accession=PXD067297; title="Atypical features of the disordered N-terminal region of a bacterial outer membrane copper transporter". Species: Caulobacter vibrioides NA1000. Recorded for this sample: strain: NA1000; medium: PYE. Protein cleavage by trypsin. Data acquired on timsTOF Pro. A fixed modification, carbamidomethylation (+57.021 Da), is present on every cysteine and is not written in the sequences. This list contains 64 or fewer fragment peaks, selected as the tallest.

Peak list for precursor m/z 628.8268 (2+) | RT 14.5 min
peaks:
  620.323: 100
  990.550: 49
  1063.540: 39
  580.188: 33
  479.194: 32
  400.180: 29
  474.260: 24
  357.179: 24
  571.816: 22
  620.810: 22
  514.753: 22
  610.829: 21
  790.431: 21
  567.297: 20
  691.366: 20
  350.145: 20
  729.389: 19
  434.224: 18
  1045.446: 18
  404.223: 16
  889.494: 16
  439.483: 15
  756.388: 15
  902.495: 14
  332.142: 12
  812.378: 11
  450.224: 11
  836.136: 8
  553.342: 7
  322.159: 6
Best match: EHTVVAGDTLSK
Est. probability: 90%
Lower-ranked matches: none
Formula: C53H89N15O20
Monoisotopic mass: 1255.6408 Da
Precursor error: -1.4 ppm
Intensity explained: 33%
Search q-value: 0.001
From protein: Potassium binding protein Kbp (CCNA_02779, A0A0H3C9Z0)
Protein positions: 397-408
Organism: Caulobacter vibrioides
Residues whose order the peaks leave open: E1-H2, G7-K12
Annotated peaks:
m/z 350.145: b_3-18
m/z 620.323: y_6
m/z 691.366: y_7
m/z 790.431: y_8
m/z 889.494: y_9
m/z 990.550: y_10